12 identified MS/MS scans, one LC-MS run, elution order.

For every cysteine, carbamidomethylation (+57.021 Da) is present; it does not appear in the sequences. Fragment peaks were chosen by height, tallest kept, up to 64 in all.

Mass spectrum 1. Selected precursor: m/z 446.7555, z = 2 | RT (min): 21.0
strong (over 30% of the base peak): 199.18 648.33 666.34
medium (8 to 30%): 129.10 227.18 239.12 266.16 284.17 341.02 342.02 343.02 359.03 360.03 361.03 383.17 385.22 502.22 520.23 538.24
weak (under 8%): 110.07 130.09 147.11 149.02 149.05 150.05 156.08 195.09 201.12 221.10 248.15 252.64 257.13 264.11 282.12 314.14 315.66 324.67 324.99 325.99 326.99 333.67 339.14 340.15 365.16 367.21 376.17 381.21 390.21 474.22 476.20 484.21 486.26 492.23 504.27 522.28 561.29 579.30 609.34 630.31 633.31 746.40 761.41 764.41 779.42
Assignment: LISGHTHK [secure, 99%]
Monoisotopic mass: 891.4926 Da
Share of listed intensity explained: 65%
Peak identities: 199.18 [a2], 666.34 [y6], 648.33 [y6-H2O], 266.16 [y2-H2O], 239.12 [int(HT)], 227.18 [b2], 383.17 [int(SGHT)], 284.17 [y2], 385.22 [y3], 129.10 [y1-H2O], 579.30 [y5], 110.07 [immonium H], 367.21 [y3-H2O], 504.27 [y4-H2O], 779.42 [y7], 147.11 [y1], 333.67 [y6++], 282.12 [int(SGH)], 130.09 [y1-NH3], 522.28 [y4], 324.67 [y6-H2O++], 195.09 [int(GH)], 561.29 [y5-H2O], 761.41 [y7-H2O], 264.11 [int(SGH-H2O)], 390.21 [y7++], 376.17 [int(HTH)], 252.64 [y4-H2O++], 381.21 [y7-H2O++], 221.10 [int(HT-H2O)], 746.40 [b7], 201.12 [int(IS)], 609.34 [b6]

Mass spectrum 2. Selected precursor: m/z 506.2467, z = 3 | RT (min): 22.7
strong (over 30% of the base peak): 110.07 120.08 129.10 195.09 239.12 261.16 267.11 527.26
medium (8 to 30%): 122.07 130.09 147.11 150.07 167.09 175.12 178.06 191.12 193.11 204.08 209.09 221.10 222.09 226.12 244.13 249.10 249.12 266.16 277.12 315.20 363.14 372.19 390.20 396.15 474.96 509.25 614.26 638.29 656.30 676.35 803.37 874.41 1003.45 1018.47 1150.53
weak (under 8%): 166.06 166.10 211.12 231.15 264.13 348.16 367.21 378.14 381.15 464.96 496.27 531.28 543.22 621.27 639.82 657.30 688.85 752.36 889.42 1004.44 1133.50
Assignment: THKFEAFEHENK [secure, 99%]
Monoisotopic mass: 1515.7106 Da
Share of listed intensity explained: 67%
Peak identities: 239.12 [b2], 110.07 [immonium H], 129.10 [y1-H2O], 120.08 [immonium F], 261.16 [y2], 527.26 [y4], 267.11 [int(EH)], 249.10 [int(EH-H2O)], 221.10 [b2-H2O], 372.19 [y3-H2O], 249.12 [int(FE-CO)], 656.30 [y5], 277.12 [int(FE)], 147.11 [y1], 874.41 [y7], 130.09 [y1-NH3], 803.37 [y6], 638.29 [y5-H2O], 390.20 [y3], 363.14 [int(HEN-H2O)], 244.13 [y2-NH3], 396.15 [int(EHE)], 266.16 [int(HK)], 509.25 [y4-H2O], 1150.53 [y9], 1003.45 [y8], 639.82 [y10++], 211.12 [a2], 367.21 [b3], 264.13 [y4++], 1133.50 [y9-NH3], 348.16 [int(FEA)], 378.14 [int(EHE-H2O)], 496.27 [b4-H2O], 543.22 [int(FEHE)], 381.15 [int(HEN)]

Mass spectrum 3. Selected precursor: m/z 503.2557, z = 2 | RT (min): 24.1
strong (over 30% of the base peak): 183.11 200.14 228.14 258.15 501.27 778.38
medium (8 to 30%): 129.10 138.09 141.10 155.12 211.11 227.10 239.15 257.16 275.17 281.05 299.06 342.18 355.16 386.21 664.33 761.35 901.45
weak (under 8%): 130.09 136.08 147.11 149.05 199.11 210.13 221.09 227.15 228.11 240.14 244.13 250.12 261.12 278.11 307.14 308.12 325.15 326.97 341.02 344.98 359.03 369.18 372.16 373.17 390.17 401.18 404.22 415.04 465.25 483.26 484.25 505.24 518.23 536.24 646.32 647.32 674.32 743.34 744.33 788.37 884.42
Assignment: NLNYPEQK [secure, 99%]
Monoisotopic mass: 1004.4927 Da
Share of listed intensity explained: 70%
Peak identities: 200.14 [a2], 501.27 [y4], 228.14 [b2], 778.38 [y6], 258.15 [y2-NH3], 355.16 [int(PEQ)], 275.17 [y2], 664.33 [y5], 211.11 [b2-NH3], 761.35 [y6-NH3], 257.16 [y2-H2O], 227.10 [int(PE)], 386.21 [y3-H2O], 129.10 [y1-H2O], 342.18 [b3], 483.26 [y4-H2O], 250.12 [int(NY-CO)], 325.15 [b3-NH3], 147.11 [y1], 484.25 [y4-NH3], 136.08 [immonium Y], 646.32 [y5-H2O], 130.09 [y1-NH3], 278.11 [int(NY)], 199.11 [int(PE-CO)], 404.22 [y3], 210.13 [b2-H2O], 261.12 [int(YP)], 390.17 [int(YPE)], 372.16 [int(YPE-H2O)], 505.24 [b4], 518.23 [int(YPEQ)]

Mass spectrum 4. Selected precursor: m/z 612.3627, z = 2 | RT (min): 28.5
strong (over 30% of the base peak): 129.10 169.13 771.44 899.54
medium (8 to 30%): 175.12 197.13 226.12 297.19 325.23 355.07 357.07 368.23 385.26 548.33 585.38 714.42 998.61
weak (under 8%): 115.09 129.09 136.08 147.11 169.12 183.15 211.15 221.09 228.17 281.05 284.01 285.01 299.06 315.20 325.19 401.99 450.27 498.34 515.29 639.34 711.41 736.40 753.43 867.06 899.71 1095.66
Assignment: GAPVKGESIPIR [secure, 99%]
Monoisotopic mass: 1222.7034 Da
Share of listed intensity explained: 81%
Peak identities: 771.44 [y7], 899.54 [y8], 169.13 [int(PV-CO)], 585.38 [y5], 385.26 [y3], 197.13 [int(PV)], 226.12 [b3], 325.23 [int(PVK)], 175.12 [y1], 998.61 [y9], 714.42 [y6], 297.19 [a4], 548.33 [y10++], 368.23 [y3-NH3], 450.27 [y8++], 498.34 [y4], 325.19 [b4], 228.17 [int(VK)], 183.15 [int(IP-CO)], 753.43 [y7-H2O], 1095.66 [y10], 211.15 [int(IP)], 639.34 [b7]

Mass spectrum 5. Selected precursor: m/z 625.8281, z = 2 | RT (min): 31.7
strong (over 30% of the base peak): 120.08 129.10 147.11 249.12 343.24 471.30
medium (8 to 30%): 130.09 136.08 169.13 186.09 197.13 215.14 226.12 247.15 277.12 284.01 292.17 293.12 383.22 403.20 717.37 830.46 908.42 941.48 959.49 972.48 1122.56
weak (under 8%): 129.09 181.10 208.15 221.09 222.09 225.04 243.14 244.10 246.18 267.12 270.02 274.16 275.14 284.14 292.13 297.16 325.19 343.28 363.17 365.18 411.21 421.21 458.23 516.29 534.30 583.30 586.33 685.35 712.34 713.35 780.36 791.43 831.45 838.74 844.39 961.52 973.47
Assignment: KYEIMDGAPVK [secure, 99%]
Monoisotopic mass: 1249.6377 Da
Share of listed intensity explained: 66%
Peak identities: 129.10 [y1-H2O], 343.24 [y3], 471.30 [y5], 147.11 [y1], 136.08 [immonium Y], 130.09 [y1-NH3], 1122.56 [y10], 959.49 [y9], 169.13 [int(PV-CO)], 908.42 [b8], 830.46 [y8], 197.13 [int(PV)], 717.37 [y7], 293.12 [int(YE)], 292.17 [b2], 226.12 [int(GAP)], 403.20 [b3-H2O], 215.14 [int(EI-CO)], 941.48 [y9-H2O], 586.33 [y6], 274.16 [b2-H2O], 325.19 [int(GAPV)], 246.18 [y2], 780.36 [b6], 421.21 [b3], 534.30 [b4], 275.14 [b2-NH3], 243.14 [int(EI)], 244.10 [int(DGA)]

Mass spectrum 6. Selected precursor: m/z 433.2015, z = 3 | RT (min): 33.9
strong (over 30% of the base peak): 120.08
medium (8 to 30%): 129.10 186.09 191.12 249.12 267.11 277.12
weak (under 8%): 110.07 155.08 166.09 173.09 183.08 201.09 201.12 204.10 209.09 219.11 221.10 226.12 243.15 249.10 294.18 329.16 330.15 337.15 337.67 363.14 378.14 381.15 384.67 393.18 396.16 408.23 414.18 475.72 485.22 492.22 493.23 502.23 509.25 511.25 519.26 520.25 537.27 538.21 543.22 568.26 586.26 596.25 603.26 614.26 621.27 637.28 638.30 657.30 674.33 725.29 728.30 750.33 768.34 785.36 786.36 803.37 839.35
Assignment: FEAFEHENKF [secure, 99%]
Monoisotopic mass: 1296.5775 Da
Share of listed intensity explained: 72%
Peak identities: 120.08 [immonium F], 249.12 [a2], 191.12 [int(AF-CO)], 277.12 [b2], 267.11 [int(EH)], 249.10 [int(EH-H2O)], 166.09 [y1], 674.33 [y5], 110.07 [immonium H], 219.11 [int(AF)], 408.23 [y3], 396.16 [int(EHE)], 509.25 [int(HENK)], 363.14 [int(HEN-H2O)], 378.14 [int(EHE-H2O)], 485.22 [int(AFEH)], 519.26 [y4-H2O], 173.09 [int(EA-CO)], 337.67 [y5++], 294.18 [y2], 657.30 [y5-NH3], 393.18 [y6-H2O++], 785.36 [y6-H2O], 243.15 [int(NK)], 414.18 [int(FEH)], 502.23 [y8-H2O++], 803.37 [y6], 511.25 [y8++], 183.08 [int(EA-H2O)], 329.16 [y5-NH3++], 201.09 [int(EA)], 381.15 [int(HEN)], 543.22 [int(FEHE)], 537.27 [y4], 330.15 [b3-H2O], 475.72 [y7++]

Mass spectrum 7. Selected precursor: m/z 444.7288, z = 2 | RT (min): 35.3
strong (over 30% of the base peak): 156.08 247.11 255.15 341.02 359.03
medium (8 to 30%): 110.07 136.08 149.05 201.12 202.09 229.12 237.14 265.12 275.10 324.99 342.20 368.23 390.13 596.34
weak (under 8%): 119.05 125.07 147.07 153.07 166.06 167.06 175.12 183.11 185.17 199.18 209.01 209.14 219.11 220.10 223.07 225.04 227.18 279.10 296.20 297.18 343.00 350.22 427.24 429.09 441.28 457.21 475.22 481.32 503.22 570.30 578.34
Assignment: EYDLIVH [secure, 99%]
Monoisotopic mass: 887.4389 Da
Share of listed intensity explained: 55%
Peak identities: 156.08 [y1], 255.15 [y2], 136.08 [immonium Y], 368.23 [y3], 110.07 [immonium H], 275.10 [b2-H2O], 237.14 [y2-H2O], 201.12 [int(DL-CO)], 342.20 [int(DLI)], 229.12 [int(DL)], 265.12 [a2], 390.13 [b3-H2O], 596.34 [y5], 481.32 [y4], 227.18 [int(LI)], 578.34 [y5-H2O], 199.18 [int(LI-CO)], 503.22 [b4-H2O], 350.22 [y3-H2O], 279.10 [int(YD)], 441.28 [int(DLIV)]

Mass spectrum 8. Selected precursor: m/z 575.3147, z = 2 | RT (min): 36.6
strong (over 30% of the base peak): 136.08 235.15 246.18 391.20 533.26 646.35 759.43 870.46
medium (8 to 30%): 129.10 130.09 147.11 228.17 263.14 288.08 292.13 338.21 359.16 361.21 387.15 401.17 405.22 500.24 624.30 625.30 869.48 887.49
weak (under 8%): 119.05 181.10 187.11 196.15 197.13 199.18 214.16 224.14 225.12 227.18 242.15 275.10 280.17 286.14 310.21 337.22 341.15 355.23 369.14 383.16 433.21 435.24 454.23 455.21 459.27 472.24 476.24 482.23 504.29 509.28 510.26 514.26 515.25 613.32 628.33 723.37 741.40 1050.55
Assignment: VYQLIGDDVK [secure, 99%]
Monoisotopic mass: 1148.6077 Da
Share of listed intensity explained: 82%
Peak identities: 136.08 [immonium Y], 235.15 [a2], 533.26 [y5], 246.18 [y2], 759.43 [y7], 646.35 [y6], 870.46 [y8-NH3], 391.20 [b3], 292.13 [int(YQ)], 263.14 [b2], 361.21 [y3], 147.11 [y1], 401.17 [int(IGDD)], 288.08 [int(GDD)], 129.10 [y1-H2O], 387.15 [int(GDDV)], 130.09 [y1-NH3], 869.48 [y8-H2O], 405.22 [int(YQL)], 228.17 [y2-H2O], 887.49 [y8], 504.29 [b4], 214.16 [int(QL-CO)], 242.15 [int(QL)], 476.24 [y4], 286.14 [int(IGD)], 227.18 [int(LI)], 1050.55 [y9], 199.18 [int(LI-CO)], 355.23 [int(QLI)], 435.24 [y8-H2O++], 515.25 [y5-H2O], 628.33 [y6-H2O]

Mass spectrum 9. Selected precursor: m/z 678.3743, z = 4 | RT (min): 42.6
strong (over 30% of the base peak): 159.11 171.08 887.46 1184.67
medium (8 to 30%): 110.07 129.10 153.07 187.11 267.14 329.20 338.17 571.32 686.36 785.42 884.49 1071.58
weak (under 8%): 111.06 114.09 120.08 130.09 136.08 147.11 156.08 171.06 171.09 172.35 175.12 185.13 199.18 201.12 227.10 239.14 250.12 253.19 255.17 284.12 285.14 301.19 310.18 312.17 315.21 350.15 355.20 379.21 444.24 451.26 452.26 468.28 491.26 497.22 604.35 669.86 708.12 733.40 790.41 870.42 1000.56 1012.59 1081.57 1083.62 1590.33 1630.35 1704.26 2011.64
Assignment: KSNTHEFVNLVKELALPGELTQSR [probable, 90%]
Monoisotopic mass: 2709.4450 Da
Share of listed intensity explained: 35%
Peak identities: 1184.67 [y11], 887.46 [y8], 884.49 [y16++], 1071.58 [y10], 110.07 [immonium H], 604.35 [y5], 444.24 [y8++], 491.26 [y4], 790.41 [y7], 733.40 [y6], 1000.56 [y9], 175.12 [y1], 312.17 [b3-H2O], 870.42 [y8-NH3], 120.08 [immonium F], 284.12 [int(PGE)]

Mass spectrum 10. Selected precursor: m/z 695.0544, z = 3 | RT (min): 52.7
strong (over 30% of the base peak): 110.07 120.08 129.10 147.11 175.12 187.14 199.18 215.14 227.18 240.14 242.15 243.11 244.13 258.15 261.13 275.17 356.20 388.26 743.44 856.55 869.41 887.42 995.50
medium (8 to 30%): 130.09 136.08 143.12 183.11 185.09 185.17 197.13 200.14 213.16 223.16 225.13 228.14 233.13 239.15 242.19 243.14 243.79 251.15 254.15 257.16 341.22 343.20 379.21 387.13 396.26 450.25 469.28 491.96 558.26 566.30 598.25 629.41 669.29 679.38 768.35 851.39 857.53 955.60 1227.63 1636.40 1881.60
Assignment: EKENDAVTIQVLNQLIQK [secure, 99%]
Monoisotopic mass: 2082.1321 Da
Share of listed intensity explained: 42%
Peak identities: 129.10 [y1-H2O], 743.44 [y6], 388.26 [y3], 258.15 [b2], 147.11 [y1], 356.20 [int(LNQ)], 240.14 [b2-H2O], 869.41 [b8-H2O], 275.17 [y2], 887.42 [b8], 955.60 [y8], 669.29 [b6-H2O], 341.22 [int(IQV)], 130.09 [y1-NH3], 469.28 [int(LNQL)], 768.35 [b7-H2O], 257.16 [y2-H2O], 629.41 [y5], 1227.63 [b11], 343.20 [int(TIQ)], 598.25 [b5-H2O], 185.09 [b3-H2O++]

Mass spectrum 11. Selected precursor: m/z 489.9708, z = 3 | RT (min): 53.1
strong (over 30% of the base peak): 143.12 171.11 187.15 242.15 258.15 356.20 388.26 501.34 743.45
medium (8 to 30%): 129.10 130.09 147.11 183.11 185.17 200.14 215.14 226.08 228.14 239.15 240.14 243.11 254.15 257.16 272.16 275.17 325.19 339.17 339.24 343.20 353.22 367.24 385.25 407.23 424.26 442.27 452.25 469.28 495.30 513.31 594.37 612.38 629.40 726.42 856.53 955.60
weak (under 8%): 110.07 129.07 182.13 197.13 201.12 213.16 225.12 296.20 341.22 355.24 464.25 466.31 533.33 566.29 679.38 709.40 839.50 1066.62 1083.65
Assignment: AVTIQVLNQLIQK [secure, 99%]
Monoisotopic mass: 1466.8821 Da
Share of listed intensity explained: 85%
Peak identities: 143.12 [a2], 743.45 [y6], 187.15 [int(TI-CO)], 258.15 [y2-NH3], 388.26 [y3], 356.20 [int(LNQ)], 171.11 [b2], 242.15 [int(IQ)], 501.34 [y4], 343.20 [int(TIQ)], 254.15 [b3-H2O], 594.37 [b6-H2O], 367.24 [b4-H2O], 495.30 [b5-H2O], 243.11 [int(NQ)], 275.17 [y2], 612.38 [b6], 257.16 [y2-H2O], 215.14 [int(TI)], 147.11 [y1], 272.16 [b3], 856.53 [y7], 129.10 [y1-H2O], 130.09 [y1-NH3], 228.14 [int(QV)], 726.42 [y6-NH3], 469.28 [int(LNQL)], 442.27 [int(VTIQ)], 183.11 [int(VT-H2O)], 513.31 [b5], 629.40 [y5], 955.60 [y8], 325.19 [int(TIQ-H2O)], 200.14 [int(QV-CO)], 185.17 [int(VL-CO)], 385.25 [b4], 341.22 [int(IQV)], 355.24 [int(QLI)], 839.50 [b8], 1083.65 [y9], 197.13 [int(TI-H2O)], 213.16 [int(VL)], 201.12 [int(VT)]

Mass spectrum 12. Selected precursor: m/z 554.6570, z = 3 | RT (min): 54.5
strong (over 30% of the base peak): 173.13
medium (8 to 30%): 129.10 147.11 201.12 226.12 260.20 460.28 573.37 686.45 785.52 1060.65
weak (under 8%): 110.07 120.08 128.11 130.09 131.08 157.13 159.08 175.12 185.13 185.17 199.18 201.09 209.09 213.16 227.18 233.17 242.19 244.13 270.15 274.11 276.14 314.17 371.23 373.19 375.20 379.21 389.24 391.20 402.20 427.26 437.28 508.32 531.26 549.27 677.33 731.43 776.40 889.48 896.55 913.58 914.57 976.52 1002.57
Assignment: SLSADKFQVLLAELK [secure, 99%]
Monoisotopic mass: 1660.9400 Da
Share of listed intensity explained: 84%
Peak identities: 173.13 [a2], 129.10 [y1-H2O], 260.20 [y2], 201.12 [b2], 1060.65 [y9], 573.37 [y5], 686.45 [y6], 460.28 [y4], 147.11 [y1], 785.52 [y7], 244.13 [int(DK)], 314.17 [int(LAE)], 120.08 [immonium F], 130.09 [y1-NH3], 371.23 [y3-H2O], 896.55 [y8-NH3], 913.58 [y8], 427.26 [int(LLAE)], 242.19 [y2-H2O], 731.43 [y13++], 185.13 [int(LA)], 389.24 [y3], 201.09 [int(AE)], 131.08 [int(SA-CO)], 276.14 [int(FQ)], 199.18 [int(LL-CO)], 159.08 [int(SA)], 402.20 [int(SADK)], 270.15 [b3-H2O], 185.17 [int(VL-CO)], 391.20 [int(DKF)], 274.11 [int(SAD)], 227.18 [int(LL)], 213.16 [int(VL)], 157.13 [int(LA-CO)], 375.20 [int(FQV)], 976.52 [b9]

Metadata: Species: Homo sapiens. Peptide fragmentation: HCD.